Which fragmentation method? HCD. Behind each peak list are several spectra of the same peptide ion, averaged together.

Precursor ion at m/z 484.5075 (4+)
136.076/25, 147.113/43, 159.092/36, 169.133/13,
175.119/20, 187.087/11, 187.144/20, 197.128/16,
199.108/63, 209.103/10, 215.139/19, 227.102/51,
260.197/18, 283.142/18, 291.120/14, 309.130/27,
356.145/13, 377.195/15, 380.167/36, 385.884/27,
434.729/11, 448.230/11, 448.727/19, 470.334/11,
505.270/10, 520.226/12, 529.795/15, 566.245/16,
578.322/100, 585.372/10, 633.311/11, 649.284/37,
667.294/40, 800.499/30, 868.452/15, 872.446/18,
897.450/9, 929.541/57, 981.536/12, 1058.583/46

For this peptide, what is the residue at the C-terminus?
The residue is lysine (K).

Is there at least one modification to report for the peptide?
No modifications to list.

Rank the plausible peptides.
GNHAWTLPEESSRPIIK - confident, 99%

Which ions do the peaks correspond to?
y1	147.113
y2	260.197
y3++	187.144
y4	470.334
y7	800.499
y8	929.541
y9	1058.583
y9++	529.795
y10++	578.322
y10+++	385.884
b3	309.130
b4	380.167
b5	566.245
b6	667.294
b3-H2O	291.120
b6-H2O	649.284
int(TL-H2O)	197.128
int(PE-CO)	199.108
int(HA)	209.103
int(TL)	215.139
int(PE)	227.102
int(PEE)	356.145
immonium W	159.092

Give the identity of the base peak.
m/z 578.322 = y10++; the last 10 residues (PEESSRPIIK), charge 2+.

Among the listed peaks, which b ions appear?
b3, b4, b5 and b6.

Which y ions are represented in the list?
y1, y2, y3, y4, y7, y8, y9 and y10.

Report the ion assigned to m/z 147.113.
m/z 147.113 corresponds to y1, i.e. the last residue (K), charge 1+.